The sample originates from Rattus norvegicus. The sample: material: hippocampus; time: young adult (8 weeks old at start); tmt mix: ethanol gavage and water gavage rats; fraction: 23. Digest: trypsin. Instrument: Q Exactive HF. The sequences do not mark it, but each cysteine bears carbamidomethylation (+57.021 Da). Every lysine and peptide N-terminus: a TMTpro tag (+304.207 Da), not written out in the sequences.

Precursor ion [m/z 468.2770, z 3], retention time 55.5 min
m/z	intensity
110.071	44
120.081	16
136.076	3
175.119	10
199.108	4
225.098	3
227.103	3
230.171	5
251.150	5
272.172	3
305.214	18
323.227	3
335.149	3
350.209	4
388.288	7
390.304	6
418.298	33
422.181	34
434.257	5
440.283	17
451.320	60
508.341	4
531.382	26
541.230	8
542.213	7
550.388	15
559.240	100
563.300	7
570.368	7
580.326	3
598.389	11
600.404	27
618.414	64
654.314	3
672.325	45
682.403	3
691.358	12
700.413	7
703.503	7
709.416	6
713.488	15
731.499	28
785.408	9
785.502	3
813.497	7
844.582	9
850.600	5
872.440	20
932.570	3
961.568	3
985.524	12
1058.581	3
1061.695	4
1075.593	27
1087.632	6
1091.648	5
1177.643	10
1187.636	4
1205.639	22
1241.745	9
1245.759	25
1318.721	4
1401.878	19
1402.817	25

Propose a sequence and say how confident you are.
#1 LISIIHSCR 99%

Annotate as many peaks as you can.
y1 175.119 | y2 335.149 | y3 422.181 | y4 559.240 | y5 672.325 | y6 785.408 | y7 872.440 | y8 985.524 | b1 418.298 | b2 531.382 | b3 618.414 | b4 731.499 | b5 844.582 | y4-H2O 541.230 | y4-NH3 542.213 | y5-H2O 654.314 | b3-H2O 600.404 | b4-H2O 713.488 | a1 390.304 | a4 703.503 | parent 1402.817 | HS internal 225.098 | IH internal 251.150 | Imm-H 110.071 | tag ion 305.214